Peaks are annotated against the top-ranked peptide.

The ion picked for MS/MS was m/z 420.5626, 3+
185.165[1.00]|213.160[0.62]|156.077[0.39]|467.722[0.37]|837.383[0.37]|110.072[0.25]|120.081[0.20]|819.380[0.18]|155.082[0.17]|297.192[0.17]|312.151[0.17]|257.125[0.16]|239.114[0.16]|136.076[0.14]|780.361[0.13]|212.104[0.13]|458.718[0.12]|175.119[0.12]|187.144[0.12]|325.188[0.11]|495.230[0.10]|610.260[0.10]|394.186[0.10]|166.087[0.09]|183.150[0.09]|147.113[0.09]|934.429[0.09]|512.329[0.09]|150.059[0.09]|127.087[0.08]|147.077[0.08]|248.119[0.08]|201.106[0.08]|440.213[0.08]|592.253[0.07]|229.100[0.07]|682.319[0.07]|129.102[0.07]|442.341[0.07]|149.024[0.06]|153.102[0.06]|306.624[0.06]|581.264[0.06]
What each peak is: {"156.077": "y1 +H", "257.125": "y2 +T", "394.186": "y3 +H", "495.230": "y4 +T", "248.119": "y4++", "610.260": "y5 +D", "780.361": "y7 +GI", "837.383": "y8 +G", "934.429": "y9 +P", "467.722": "y9++", "312.151": "y9+++", "213.160": "b2 +LV", "239.114": "y2-H2O", "592.253": "y5-H2O", "819.380": "y8-H2O", "458.718": "y9-H2O++", "185.165": "a2", "127.087": "int(PG-CO)", "155.082": "int(PG)", "212.104": "int(PGG)", "325.188": "int(LPGG)", "440.213": "int(PGGID)", "110.072": "H immonium"}
Top candidate: LVLPGGIDTHTH
Reliability: 99%
Close rivals: nothing close
Modifications: none; Error: -0.8 ppm; Matched intensity: 73%; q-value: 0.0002; Species: Homo sapiens; Neutral mass: 1258.666 Da; Order not shown by the fragments: L1-V2, G6-I7

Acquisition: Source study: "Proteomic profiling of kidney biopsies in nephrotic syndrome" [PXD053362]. Derived from Homo sapiens. The peptides come from proteins digested with trypsin. Acquisition: HCD on Orbitrap Exploris 480.